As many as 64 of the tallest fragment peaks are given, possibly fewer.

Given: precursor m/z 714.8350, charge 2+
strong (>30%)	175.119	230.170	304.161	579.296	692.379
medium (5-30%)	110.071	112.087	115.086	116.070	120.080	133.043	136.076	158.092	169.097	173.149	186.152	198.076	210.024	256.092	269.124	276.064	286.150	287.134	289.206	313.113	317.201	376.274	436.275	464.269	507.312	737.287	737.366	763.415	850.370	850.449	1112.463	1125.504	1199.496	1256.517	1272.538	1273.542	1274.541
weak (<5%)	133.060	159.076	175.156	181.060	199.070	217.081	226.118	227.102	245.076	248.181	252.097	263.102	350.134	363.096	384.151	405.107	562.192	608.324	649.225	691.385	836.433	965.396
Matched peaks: 175.12 -> y1 | 304.16 -> y2 | 737.29 -> y6 | 850.37 -> y7 | 965.40 -> y8 | 1112.46 -> y9 | 317.20 -> b1 | 464.27 -> b2 | 579.30 -> b3 | 692.38 -> b4 | 763.42 -> b5 | 850.45 -> b6 | 1125.50 -> b8 | 158.09 -> y1-NH3 | 286.15 -> y2-H2O | 287.13 -> y2-NH3 | 562.19 -> y4-NH3 | 649.23 -> y5-NH3 | 289.21 -> a1 | 436.28 -> a2 | 159.08 -> AS internal | 217.08 -> DE-CO internal | 245.08 -> DE internal | 263.10 -> FD internal | 276.06 -> C(cam)D internal | 363.10 -> SC(cam)D internal | 405.11 -> C(cam)DE internal | 112.09 -> Imm-R-NH3 | 120.08 -> Imm-F | 133.04 -> Imm-C(cam) | 230.17 -> cleaved tag
Best candidate: (tmt)-SFDLASC(cam)DER (near certain)
Mods: a TMT 6/10/11-plex tag on the N-terminus and carbamidomethylation on C7 | Calculated monoisotopic mass: 1427.6554 Da | Mass error: +0.0 ppm | Share of listed intensity explained: 70% | Protein match: Suppressor of tumorigenicity 14 protein (ST14, Q9Y5Y6) | Position in protein: 262-271 | Protein's organism: Homo sapiens | Residues the ladder does not order: C7-D8

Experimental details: The sample was prepared from Homo sapiens. Recorded for this sample: strain: HuCCT1; material: biliary tract cancer cells; extract: whole proteome. Digestion was done with trypsin. The mass spectrometer was Q Exactive.